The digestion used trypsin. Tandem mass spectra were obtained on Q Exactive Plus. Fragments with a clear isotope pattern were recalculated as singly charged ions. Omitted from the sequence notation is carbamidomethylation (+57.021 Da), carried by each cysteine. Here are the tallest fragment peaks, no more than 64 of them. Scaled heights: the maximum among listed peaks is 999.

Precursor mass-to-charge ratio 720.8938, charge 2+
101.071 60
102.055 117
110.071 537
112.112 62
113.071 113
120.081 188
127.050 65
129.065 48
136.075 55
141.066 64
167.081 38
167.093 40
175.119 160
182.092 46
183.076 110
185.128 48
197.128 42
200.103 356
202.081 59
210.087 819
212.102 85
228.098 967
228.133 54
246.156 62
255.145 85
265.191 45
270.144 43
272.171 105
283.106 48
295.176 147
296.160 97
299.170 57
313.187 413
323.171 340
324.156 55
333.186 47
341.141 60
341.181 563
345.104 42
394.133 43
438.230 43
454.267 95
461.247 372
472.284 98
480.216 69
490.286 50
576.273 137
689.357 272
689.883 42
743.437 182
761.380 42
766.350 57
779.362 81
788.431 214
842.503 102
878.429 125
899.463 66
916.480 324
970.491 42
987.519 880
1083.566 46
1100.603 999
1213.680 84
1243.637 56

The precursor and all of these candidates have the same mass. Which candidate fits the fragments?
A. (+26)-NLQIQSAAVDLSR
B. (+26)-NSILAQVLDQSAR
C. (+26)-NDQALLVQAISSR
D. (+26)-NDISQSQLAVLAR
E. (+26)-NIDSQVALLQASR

The peptide is (+26)-NSILAQVLDQSAR (B). Matching the b and y ions to the spectrum gives 2 for A, 15 for B, 2 for C, 3 for D and 4 for E.

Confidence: very likely
Marked peaks: 101.07 = immonium Q, 113.07 = a1, 141.07 = b1, 175.12 = y1, 185.13 = int(LA), 200.10 = a2, 210.09 = b2-H2O, 228.10 = b2, 228.13 = int(QV), 246.16 = y2, 299.17 = int(AQV), 313.19 = a3, 323.17 = b3-H2O, 324.16 = b3-NH3, 333.19 = y3, 341.18 = b3, 454.27 = b4, 461.25 = y4, 576.27 = y5, 689.36 = y6, 788.43 = y7, 899.46 = y8-NH3, 916.48 = y8, 970.49 = y9-NH3, 987.52 = y9, 1083.57 = y10-NH3, 1100.60 = y10, 1213.68 = y11